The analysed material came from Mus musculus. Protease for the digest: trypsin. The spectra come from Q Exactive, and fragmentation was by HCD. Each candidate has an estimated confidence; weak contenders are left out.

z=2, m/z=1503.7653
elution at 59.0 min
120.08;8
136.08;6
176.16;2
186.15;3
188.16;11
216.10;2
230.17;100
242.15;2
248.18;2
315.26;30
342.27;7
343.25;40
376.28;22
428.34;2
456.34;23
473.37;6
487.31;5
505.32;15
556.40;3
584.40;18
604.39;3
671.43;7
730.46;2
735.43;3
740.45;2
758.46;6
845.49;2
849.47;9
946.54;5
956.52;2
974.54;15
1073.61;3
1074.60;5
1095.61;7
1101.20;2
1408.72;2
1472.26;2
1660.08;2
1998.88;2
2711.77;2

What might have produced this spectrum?
(tmt)-ILQSSSEVGYDAM(ox)LGDFVNMVEK(tmt) (prob. 99%)

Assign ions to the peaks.
120.08 imm(F); 136.08 imm(Y); 216.10 internal QS; 230.17 tag ion; 242.15 internal LQ; 315.26 a1; 343.25 b1; 376.28 y1; 428.34 a2; 456.34 b2; 487.31 y2-H2O; 505.32 y2; 556.40 a3; 584.40 b3; 604.39 y3; 671.43 b4; 735.43 y4; 740.45 b5-H2O; 758.46 b5; 845.49 b6; 849.47 y5; 946.54 a7; 956.52 b7-H2O; 974.54 b7; 1073.61 b8; 1095.61 y7; 1408.72 b11

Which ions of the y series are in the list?
y1, y2, y3, y4, y5 and y7.

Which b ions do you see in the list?
b1, b2, b3, b4, b5, b6, b7, b8 and b11.